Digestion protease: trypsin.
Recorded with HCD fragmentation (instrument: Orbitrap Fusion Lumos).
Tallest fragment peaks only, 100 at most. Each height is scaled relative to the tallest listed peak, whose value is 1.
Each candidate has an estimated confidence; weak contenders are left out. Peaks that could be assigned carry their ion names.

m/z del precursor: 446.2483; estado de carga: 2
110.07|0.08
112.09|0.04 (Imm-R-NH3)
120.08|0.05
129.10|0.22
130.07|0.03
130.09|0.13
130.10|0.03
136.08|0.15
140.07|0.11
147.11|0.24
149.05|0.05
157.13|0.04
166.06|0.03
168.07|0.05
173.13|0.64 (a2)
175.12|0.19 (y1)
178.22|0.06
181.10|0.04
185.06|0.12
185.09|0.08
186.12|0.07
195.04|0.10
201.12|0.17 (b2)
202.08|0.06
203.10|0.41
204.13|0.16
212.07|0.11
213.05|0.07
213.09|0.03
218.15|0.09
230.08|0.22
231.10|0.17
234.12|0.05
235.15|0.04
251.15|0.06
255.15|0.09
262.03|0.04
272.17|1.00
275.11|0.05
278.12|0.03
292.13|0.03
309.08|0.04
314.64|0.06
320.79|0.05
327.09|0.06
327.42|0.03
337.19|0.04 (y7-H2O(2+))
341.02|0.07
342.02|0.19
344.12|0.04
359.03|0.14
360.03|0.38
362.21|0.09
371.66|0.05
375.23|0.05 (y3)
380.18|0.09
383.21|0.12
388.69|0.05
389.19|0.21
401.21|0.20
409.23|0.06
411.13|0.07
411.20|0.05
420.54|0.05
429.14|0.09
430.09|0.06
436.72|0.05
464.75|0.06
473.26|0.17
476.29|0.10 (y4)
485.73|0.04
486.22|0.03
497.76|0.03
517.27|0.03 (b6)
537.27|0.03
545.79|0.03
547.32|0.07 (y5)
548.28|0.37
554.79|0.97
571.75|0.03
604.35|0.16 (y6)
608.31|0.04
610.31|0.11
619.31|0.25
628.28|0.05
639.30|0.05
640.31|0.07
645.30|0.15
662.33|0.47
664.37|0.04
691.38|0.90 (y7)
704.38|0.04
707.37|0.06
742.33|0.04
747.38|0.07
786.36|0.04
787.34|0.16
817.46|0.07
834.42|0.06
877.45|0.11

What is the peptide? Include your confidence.
SLSGATVTR
Probability correct: 98%

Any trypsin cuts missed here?
No.